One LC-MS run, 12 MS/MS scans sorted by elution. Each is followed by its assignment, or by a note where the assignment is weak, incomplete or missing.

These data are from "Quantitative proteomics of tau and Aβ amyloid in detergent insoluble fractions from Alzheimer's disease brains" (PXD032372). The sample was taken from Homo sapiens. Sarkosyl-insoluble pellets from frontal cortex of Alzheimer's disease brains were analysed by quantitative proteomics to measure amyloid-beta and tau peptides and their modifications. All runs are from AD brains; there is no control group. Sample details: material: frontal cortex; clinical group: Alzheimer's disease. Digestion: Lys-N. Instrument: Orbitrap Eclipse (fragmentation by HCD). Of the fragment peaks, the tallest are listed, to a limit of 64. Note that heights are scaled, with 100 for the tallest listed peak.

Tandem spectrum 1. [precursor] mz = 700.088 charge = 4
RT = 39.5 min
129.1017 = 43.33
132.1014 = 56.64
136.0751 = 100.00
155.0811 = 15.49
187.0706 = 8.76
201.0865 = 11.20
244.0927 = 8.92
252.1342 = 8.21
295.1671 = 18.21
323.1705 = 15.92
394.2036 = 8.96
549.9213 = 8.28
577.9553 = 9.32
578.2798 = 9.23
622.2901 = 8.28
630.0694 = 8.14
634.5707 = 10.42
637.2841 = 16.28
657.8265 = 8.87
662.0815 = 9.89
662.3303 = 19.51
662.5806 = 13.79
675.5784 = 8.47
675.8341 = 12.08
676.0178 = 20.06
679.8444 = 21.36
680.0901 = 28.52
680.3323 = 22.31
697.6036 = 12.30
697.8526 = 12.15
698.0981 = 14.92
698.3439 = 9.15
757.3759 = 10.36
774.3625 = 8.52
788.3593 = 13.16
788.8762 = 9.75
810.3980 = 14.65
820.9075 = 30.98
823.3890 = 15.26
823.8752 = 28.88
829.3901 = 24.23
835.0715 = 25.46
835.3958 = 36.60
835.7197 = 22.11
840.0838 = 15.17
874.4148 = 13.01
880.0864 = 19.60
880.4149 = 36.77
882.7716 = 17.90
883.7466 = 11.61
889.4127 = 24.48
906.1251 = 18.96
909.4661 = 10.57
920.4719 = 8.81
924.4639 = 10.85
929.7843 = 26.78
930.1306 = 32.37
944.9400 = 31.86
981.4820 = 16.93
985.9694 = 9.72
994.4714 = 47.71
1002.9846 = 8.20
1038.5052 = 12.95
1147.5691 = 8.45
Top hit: unknown

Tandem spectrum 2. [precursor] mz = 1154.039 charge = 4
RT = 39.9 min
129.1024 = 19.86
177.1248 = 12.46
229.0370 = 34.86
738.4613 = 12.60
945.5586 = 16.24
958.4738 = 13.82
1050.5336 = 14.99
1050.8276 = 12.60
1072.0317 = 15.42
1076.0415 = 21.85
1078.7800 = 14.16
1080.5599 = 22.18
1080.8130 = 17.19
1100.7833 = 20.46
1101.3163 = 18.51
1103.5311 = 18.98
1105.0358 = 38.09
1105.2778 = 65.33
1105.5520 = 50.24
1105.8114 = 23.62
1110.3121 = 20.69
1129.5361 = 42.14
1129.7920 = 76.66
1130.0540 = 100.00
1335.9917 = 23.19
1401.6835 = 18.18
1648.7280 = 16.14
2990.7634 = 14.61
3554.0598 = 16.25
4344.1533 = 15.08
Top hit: no reliable match

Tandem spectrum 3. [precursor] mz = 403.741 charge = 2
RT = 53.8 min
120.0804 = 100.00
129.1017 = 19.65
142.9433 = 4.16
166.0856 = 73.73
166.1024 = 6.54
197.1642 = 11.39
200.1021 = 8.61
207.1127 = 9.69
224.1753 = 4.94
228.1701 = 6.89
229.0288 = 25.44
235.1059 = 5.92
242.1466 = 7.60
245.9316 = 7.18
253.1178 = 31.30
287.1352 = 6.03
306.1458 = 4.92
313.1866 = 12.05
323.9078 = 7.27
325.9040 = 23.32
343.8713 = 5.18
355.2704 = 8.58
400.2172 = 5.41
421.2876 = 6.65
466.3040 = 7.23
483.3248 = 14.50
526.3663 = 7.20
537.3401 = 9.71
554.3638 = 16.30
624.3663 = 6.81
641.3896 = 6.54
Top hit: KLLQASF, probability 80% or something else, probability 20%
Interpreted peaks: imm(F) 120.0804, y1+ 166.0856, y2+ 253.1178, b5+ 554.3638, b4+ 483.3248, internal LQA 313.1866, b5-NH3+ 537.3401, internal QA 200.1021, b3+ 355.2704, internal LQ 242.1466, b4-NH3+ 466.3040, a5+ 526.3663, b6-NH3+ 624.3663, b6+ 641.3896, internal QAS 287.1352, y2-H2O+ 235.1059, internal LQAS 400.2172, b2-H2O+ 224.1753, y3-H2O+ 306.1458

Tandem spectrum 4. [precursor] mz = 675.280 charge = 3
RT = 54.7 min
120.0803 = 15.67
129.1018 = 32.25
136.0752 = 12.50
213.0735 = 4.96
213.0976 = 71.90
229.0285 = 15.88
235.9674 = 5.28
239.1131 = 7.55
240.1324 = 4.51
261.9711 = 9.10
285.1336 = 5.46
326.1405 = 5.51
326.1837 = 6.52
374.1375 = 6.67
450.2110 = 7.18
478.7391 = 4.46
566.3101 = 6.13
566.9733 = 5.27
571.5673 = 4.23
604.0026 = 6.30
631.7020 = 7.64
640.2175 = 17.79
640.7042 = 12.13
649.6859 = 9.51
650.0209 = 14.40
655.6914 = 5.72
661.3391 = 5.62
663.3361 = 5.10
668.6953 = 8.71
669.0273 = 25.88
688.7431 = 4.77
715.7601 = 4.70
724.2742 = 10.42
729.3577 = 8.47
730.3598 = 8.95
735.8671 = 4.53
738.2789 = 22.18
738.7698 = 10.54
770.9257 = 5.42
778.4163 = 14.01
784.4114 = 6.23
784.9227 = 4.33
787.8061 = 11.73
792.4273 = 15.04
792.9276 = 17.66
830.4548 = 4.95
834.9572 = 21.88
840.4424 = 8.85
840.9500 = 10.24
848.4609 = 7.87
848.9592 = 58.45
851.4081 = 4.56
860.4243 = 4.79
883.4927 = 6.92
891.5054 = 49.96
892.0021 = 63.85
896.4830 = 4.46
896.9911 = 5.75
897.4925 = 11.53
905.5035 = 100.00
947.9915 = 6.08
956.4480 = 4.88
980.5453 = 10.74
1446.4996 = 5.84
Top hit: none found

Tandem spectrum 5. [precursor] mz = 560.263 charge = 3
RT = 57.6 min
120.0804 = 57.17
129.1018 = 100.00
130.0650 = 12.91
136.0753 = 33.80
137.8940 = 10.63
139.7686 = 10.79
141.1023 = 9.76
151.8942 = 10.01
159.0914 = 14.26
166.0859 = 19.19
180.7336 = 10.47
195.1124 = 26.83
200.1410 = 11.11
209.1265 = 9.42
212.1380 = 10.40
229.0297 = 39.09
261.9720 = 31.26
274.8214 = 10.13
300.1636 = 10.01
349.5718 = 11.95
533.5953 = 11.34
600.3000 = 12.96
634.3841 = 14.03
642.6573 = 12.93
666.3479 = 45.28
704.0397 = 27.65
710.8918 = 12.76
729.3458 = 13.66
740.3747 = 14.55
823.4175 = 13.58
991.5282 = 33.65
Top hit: unidentified

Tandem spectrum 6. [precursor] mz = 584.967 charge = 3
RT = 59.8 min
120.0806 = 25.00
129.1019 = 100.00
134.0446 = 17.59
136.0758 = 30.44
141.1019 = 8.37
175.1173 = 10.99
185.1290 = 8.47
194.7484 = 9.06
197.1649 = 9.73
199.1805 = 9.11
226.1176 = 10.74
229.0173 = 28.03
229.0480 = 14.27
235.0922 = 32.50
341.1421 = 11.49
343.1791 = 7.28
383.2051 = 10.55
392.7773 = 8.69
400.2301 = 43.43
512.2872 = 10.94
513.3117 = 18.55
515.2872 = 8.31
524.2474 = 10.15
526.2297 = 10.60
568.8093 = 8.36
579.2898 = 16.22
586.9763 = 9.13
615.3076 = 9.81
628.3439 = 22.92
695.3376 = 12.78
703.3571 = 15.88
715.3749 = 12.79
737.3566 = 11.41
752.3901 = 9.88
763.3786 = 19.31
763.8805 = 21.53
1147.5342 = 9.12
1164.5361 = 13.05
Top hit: KEDKYEEEIKILTD, probability 90%
Interpreted peaks: y2+ 235.0922, imm(Y) 136.0758, y1+ 134.0446, p-NH3+++ 579.2898, b11++ 703.3571, b9+ 1164.5361, b8++ 526.2297

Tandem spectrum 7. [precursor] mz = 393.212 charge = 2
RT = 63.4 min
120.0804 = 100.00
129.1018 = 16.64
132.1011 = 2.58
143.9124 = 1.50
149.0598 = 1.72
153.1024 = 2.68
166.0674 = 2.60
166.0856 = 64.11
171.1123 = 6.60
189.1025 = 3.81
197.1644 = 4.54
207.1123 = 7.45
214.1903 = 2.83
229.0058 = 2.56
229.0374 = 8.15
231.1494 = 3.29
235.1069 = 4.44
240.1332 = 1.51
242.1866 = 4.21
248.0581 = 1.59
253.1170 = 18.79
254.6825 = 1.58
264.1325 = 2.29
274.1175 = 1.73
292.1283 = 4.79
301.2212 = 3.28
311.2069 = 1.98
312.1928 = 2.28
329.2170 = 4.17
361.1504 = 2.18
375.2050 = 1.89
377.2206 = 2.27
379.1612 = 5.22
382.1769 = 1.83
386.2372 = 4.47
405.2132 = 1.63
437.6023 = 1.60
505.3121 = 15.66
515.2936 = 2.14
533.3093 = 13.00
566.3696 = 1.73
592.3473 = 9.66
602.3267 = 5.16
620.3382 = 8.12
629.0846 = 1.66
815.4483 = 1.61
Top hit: KLSGFSF, probability 90%
Interpreted peaks: imm(F) 120.0804, y1+ 166.0856, y2+ 253.1170, a5+ 505.3121, b5+ 533.3093, a6+ 592.3473, b6+ 620.3382, internal SGFS 379.1612, b6-H2O+ 602.3267, internal SGF 292.1283, b4+ 386.2372, y2-H2O+ 235.1069, b2+ 242.1866, b3+ 329.2170, a3+ 301.2212, a2+ 214.1903, b3-NH3+ 312.1928, b5-H2O+ 515.2936, b3-H2O+ 311.2069, y3-H2O+ 382.1769, internal SGF-H2O 274.1175, internal LSGF 405.2132

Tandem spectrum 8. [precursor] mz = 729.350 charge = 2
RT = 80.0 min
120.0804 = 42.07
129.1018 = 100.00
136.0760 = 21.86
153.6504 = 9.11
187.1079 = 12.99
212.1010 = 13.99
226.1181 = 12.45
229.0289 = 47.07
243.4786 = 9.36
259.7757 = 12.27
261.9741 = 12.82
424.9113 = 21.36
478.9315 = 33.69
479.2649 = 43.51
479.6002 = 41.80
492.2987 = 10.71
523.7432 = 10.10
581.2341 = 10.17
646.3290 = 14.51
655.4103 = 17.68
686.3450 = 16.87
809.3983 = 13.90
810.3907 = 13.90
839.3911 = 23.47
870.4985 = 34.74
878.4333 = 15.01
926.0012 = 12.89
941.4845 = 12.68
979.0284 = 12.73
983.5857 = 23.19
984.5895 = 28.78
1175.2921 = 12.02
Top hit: no peptide assigned

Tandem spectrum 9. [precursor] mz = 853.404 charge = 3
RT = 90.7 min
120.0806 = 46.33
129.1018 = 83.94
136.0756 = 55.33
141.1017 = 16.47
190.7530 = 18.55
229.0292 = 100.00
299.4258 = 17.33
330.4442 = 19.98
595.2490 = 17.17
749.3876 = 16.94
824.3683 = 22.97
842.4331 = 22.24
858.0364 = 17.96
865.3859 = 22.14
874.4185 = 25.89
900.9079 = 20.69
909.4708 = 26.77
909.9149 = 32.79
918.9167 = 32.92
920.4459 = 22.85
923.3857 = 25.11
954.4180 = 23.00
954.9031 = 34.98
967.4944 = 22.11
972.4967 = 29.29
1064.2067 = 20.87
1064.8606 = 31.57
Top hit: no confident match

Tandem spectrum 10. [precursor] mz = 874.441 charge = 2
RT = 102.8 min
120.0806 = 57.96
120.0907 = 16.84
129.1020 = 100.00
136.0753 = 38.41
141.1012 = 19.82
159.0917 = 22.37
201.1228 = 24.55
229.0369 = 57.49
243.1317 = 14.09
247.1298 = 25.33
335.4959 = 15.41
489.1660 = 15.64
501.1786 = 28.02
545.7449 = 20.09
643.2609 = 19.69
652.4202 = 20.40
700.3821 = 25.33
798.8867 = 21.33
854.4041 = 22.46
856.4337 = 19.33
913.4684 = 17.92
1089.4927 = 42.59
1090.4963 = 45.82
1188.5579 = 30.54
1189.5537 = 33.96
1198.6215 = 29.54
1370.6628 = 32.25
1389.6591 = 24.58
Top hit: KELETVC(+57.02)NDVLSLLD, probability 90%
Interpreted peaks: b9+ isotope 1090.4963, b9+ 1089.4927, b10+ isotope 1189.5537, b12-H2O+ 1370.6628, b10+ 1188.5579, y2+ 247.1298, b6+ 700.3821

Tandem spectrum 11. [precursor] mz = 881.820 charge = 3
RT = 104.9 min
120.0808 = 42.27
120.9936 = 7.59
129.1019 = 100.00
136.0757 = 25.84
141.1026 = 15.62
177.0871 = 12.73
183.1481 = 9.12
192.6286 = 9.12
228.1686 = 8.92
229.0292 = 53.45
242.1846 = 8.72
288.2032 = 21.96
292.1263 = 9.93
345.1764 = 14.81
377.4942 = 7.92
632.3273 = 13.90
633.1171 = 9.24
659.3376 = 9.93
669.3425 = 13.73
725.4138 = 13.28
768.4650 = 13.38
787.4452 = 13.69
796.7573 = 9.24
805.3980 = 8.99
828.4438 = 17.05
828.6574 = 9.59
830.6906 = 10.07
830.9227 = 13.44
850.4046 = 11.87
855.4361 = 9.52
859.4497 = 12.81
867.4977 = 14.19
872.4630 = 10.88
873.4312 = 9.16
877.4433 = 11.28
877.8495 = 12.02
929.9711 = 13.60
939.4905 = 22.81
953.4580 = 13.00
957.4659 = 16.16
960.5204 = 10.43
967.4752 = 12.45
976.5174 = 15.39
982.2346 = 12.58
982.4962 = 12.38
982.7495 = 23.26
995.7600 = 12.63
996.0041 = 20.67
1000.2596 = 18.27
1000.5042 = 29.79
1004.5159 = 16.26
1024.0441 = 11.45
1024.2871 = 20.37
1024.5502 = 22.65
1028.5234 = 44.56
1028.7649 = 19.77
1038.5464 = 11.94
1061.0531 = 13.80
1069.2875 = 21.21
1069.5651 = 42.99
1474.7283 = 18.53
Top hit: no confident match

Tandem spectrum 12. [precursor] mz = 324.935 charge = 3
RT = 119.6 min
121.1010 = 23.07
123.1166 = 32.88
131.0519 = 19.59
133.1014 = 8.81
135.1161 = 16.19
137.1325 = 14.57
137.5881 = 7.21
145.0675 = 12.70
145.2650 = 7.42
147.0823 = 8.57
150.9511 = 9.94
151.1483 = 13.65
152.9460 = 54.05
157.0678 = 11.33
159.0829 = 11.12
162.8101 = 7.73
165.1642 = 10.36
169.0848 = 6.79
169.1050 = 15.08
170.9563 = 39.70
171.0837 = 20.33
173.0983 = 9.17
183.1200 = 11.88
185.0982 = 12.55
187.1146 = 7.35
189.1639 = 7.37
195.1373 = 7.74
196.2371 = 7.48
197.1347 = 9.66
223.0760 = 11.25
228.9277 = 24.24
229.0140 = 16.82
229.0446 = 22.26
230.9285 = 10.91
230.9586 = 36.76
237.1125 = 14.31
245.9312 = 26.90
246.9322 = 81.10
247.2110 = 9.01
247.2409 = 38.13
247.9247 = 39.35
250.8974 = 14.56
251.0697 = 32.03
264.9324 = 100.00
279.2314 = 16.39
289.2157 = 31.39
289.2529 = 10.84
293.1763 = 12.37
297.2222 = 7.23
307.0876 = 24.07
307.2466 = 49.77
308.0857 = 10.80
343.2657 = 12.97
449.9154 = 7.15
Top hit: none found